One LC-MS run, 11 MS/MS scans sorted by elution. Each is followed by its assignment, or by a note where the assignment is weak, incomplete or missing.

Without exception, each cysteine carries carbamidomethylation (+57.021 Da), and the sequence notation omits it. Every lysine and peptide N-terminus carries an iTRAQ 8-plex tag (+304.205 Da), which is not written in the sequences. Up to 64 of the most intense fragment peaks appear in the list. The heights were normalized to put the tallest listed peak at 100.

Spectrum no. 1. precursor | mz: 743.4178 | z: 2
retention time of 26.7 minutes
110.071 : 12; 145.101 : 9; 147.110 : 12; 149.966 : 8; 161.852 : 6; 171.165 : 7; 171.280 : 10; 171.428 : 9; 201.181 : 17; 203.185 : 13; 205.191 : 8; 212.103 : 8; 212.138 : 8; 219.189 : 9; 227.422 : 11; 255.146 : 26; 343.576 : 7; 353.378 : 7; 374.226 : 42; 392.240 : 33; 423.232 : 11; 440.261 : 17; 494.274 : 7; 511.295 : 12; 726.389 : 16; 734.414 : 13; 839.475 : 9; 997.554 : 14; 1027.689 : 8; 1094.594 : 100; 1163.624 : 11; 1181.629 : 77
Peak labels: 255.146 is y2-NH3; 392.240 is b1; 423.232 is y4-NH3; 440.261 is y4; 494.274 is y5-NH3; 511.295 is y5; 726.389 is y7; 734.414 is precursor-H2O^2; 839.475 is y8; 997.554 is y10; 1094.594 is y11
Putative peptide: SPGTISQAPAPR
Reliability: 0.95
Alternatives: none

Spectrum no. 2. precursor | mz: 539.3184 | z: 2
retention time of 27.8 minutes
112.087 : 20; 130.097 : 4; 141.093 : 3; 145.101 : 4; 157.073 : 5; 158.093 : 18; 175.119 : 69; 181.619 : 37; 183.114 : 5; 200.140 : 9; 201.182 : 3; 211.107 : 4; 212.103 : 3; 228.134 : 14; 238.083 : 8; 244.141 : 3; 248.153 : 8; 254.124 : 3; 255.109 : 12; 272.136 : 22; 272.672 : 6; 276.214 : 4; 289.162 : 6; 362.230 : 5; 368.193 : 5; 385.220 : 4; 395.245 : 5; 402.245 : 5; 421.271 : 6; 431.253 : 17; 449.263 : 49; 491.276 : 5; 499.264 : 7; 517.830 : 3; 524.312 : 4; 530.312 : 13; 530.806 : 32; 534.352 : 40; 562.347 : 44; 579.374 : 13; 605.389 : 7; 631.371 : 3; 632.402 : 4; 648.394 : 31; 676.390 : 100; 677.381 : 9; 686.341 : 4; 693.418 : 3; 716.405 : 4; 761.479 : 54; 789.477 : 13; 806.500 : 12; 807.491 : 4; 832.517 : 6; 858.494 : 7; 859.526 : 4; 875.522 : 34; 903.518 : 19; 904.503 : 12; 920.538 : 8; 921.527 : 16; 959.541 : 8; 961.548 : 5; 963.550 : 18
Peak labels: 112.087 is immonium R-NH3; 158.093 is y1-NH3; 175.119 is y1; 200.140 is internal LN-CO; 228.134 is internal LN; 362.230 is b1; 421.271 is a2; 431.253 is b2-H2O; 449.263 is b2; 499.264 is y4-NH3; 530.312 is precursor-H2O^2; 530.806 is precursor-NH3^2; 534.352 is a3; 562.347 is b3; 648.394 is a4; 676.390 is b4; 716.405 is y6; 903.518 is b6
Putative peptide: GSLNRAR
Reliability: 0.30
Alternatives: none

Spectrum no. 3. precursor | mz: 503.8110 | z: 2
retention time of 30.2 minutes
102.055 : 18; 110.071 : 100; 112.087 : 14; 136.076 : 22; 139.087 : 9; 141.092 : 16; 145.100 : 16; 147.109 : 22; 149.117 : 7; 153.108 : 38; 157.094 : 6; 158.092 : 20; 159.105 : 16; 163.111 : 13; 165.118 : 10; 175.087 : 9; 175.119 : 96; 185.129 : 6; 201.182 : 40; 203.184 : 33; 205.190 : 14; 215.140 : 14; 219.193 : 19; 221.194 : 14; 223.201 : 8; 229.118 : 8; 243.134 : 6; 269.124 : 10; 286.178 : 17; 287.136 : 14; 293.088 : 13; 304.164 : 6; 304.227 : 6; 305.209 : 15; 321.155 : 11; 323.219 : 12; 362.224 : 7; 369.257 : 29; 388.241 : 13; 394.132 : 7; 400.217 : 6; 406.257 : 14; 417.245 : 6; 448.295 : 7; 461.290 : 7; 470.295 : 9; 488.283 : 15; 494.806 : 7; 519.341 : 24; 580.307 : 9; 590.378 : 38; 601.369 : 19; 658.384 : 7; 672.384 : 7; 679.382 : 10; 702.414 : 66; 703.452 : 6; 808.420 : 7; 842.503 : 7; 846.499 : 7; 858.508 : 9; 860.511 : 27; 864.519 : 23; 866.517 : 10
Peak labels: none
Putative peptide: unknown

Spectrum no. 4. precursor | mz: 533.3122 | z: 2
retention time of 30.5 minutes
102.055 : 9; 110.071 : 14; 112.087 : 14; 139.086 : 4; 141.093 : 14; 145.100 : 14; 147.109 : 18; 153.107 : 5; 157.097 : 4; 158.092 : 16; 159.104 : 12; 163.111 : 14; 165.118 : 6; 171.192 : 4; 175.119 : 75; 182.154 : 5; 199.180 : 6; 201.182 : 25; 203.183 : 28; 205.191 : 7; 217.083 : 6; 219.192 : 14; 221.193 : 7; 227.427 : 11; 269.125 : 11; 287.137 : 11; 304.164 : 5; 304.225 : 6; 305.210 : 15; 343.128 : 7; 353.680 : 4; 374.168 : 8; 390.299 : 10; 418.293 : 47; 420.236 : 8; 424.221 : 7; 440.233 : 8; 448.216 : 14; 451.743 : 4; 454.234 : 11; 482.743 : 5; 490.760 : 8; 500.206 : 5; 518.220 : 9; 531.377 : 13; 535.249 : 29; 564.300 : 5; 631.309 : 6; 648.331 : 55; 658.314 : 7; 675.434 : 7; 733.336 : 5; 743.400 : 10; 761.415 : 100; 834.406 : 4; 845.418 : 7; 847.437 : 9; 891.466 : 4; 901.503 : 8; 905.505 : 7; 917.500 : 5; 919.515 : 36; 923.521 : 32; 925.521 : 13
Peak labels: 102.055 is immonium E; 112.087 is immonium R-NH3; 158.092 is y1-NH3; 175.119 is y1; 287.137 is y2-NH3; 304.164 is y2; 305.210 is tag ion; 374.168 is y3-NH3; 390.299 is a1; 418.293 is b1; 448.216 is y4; 518.220 is y5-NH3; 531.377 is b2; 535.249 is y5; 631.309 is y6-NH3; 648.331 is y6; 675.434 is b4
Putative peptide: LLSGSER
Reliability: 0.85
Alternatives: none

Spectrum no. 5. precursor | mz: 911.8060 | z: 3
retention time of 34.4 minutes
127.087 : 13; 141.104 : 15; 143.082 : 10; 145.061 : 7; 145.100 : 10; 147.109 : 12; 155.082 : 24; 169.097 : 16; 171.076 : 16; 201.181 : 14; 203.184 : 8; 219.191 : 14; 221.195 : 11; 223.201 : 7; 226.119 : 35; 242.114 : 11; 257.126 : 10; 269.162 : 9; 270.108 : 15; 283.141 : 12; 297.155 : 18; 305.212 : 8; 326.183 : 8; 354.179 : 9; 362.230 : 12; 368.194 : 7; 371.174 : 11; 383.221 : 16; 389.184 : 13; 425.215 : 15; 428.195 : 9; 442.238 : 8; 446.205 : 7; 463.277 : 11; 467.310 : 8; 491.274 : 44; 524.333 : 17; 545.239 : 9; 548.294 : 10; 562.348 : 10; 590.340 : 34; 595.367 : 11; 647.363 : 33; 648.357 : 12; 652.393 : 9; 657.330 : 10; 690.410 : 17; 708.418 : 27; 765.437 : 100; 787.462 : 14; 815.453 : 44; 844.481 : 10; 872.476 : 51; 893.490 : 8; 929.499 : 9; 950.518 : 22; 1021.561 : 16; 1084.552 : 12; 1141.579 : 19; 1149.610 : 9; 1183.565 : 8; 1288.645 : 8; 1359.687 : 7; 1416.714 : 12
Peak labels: none
Putative peptide: none found

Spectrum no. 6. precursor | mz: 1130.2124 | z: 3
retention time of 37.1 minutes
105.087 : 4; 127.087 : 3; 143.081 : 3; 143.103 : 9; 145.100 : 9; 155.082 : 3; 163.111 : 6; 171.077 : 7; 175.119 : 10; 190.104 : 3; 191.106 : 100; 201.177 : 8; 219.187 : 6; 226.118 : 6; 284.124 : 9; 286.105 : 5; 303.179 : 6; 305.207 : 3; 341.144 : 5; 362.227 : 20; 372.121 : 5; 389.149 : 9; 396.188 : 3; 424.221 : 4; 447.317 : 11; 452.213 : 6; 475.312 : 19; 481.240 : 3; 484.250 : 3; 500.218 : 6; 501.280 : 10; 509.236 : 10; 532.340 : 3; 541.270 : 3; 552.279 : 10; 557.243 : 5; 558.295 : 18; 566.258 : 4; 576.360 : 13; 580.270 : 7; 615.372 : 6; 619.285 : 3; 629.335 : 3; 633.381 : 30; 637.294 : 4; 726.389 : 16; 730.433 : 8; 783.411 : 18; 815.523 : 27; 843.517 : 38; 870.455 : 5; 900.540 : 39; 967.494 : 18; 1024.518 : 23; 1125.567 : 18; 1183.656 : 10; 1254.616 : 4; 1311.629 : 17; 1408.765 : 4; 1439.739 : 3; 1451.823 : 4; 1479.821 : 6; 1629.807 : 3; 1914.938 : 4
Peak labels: none
Putative peptide: unassigned

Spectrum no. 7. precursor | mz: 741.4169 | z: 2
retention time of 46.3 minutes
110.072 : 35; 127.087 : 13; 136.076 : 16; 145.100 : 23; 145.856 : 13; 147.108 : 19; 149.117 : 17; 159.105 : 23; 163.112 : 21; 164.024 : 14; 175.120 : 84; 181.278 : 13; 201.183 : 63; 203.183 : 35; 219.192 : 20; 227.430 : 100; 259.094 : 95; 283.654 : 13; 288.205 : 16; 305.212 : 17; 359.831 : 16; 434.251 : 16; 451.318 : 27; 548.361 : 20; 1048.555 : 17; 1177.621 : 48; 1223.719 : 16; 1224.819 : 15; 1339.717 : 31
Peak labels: none
Putative peptide: none found

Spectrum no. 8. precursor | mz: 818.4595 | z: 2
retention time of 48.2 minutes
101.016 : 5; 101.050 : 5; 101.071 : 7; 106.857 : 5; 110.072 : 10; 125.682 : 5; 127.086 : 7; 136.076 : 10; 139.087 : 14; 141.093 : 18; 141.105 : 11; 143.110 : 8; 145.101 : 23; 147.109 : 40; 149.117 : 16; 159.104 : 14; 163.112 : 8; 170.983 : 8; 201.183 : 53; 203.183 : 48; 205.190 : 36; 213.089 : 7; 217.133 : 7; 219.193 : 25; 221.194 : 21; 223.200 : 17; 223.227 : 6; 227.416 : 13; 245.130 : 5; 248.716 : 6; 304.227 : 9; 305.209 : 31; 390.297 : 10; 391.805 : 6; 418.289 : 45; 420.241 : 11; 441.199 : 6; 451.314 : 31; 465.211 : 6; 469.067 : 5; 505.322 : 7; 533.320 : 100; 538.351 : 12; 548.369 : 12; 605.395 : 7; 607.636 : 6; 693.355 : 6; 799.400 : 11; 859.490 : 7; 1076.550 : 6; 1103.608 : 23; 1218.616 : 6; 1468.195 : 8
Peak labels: 305.209 is tag ion; 390.297 is a1; 418.289 is b1; 451.314 is y1; 505.322 is a2; 533.320 is b2; 538.351 is y2; 859.490 is y5; 1103.608 is y7; 1218.616 is y8
Putative peptide: LDPFSSFSK
Reliability: 0.65
Alternatives: none

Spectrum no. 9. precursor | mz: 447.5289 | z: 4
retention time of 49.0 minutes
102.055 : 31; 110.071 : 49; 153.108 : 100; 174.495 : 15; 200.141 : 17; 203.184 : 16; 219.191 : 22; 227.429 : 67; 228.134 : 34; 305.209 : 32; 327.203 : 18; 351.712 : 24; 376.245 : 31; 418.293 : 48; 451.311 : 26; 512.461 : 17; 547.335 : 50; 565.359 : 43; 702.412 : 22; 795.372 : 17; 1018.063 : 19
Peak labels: 102.055 is immonium E; 110.071 is immonium H; 305.209 is tag ion; 351.712 is y3^2; 418.293 is b1; 451.311 is y1; 547.335 is b2; 565.359 is y2; 702.412 is y3
Putative peptide: LEVLNLVHNK
Reliability: 0.90
Alternatives: none

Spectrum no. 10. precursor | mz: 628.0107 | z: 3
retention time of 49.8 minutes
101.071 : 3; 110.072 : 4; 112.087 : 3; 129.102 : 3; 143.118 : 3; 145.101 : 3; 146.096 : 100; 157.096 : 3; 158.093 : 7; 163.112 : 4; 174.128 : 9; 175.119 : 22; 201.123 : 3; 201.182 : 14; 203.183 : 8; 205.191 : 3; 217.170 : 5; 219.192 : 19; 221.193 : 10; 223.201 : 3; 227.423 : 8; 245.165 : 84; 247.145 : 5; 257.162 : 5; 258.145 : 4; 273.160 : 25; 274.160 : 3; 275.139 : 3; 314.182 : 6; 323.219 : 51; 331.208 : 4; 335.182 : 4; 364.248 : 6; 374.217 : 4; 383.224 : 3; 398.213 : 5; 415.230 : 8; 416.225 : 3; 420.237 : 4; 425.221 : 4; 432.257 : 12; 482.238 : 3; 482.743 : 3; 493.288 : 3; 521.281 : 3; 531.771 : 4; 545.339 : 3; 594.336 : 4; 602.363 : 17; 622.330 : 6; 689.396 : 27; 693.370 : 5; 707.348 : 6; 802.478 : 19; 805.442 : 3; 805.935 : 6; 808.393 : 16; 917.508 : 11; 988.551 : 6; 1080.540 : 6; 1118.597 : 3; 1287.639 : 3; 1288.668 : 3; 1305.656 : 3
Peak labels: none
Putative peptide: not identified

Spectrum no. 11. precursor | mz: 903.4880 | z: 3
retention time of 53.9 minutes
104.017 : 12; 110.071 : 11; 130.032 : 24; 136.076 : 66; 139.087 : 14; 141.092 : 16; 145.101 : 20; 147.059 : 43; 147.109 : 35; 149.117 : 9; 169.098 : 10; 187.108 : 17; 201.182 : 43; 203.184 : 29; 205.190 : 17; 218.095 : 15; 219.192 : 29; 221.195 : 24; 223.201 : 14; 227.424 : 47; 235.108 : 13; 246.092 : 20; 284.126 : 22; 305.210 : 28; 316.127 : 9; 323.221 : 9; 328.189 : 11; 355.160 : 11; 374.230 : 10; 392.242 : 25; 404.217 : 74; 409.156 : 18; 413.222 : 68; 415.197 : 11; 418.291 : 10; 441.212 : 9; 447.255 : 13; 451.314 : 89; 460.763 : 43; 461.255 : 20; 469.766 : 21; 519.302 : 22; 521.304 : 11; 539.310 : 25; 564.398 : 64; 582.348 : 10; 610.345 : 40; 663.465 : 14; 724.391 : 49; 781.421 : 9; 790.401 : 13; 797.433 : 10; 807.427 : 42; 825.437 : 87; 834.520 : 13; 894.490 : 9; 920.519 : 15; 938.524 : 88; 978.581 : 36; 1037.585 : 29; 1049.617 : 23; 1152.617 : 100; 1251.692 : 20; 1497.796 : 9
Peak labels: none
Putative peptide: no peptide assigned

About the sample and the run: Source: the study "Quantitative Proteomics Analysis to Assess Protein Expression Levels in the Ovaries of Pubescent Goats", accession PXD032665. Species of origin: Capra hircus. Conditions of this sample: strain: Anhui white goat; material: ovary; itraq mix: prepubertal and pubertal ovaries. Cleavage enzyme: trypsin. Analysis was carried out on Q Exactive HF.